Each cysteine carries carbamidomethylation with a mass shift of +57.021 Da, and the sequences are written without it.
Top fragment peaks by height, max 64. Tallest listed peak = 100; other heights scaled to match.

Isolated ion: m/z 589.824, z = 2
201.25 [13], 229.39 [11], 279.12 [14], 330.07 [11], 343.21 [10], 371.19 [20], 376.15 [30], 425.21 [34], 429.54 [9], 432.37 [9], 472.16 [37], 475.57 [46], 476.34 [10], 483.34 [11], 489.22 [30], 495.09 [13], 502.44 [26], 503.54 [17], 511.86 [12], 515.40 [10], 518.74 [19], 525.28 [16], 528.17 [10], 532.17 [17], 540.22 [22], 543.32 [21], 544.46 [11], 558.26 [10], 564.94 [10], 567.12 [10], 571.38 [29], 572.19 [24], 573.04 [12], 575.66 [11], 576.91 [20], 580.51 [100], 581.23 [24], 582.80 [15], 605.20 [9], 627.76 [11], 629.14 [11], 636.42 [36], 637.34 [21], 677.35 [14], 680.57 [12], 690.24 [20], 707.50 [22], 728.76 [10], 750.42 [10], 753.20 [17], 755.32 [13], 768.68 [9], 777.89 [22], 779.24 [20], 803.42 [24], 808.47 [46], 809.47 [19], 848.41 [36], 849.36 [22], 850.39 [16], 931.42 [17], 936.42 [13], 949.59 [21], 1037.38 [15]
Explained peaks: 343.21: a4 | 371.19: b4 | 376.15: y3 | 472.16: b5 | 489.22: y4 | 518.74: y9^2 | 525.28: b6-18 | 543.32: b6 | 580.51: prec-18^2 | 636.42: y5 | 690.24: b7 | 707.50: y6 | 803.42: b8 | 808.47: y7 | 809.47: y7 M+1 | 931.42: b9
Interpretation: AAEVTAFLQTK - 99%
PTMs: none; Calculated mass: 1177.6343 Da; Intensity explained: 38%; Bonds covered: 7 of 10; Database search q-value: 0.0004; Organism: Ceratopteris richardii; Measured neutral mass: 1177.633 Da

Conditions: In terms of species, the sample is from Ceratopteris richardii. Conditions of this sample: run type: fraction series; material: frond extract; extract: native extract, size exclusion chromatography. For digestion, trypsin was used. Acquisition was done on Orbitrap Fusion. Low-resolution MS/MS; allow 0.5 m/z on fragment masses.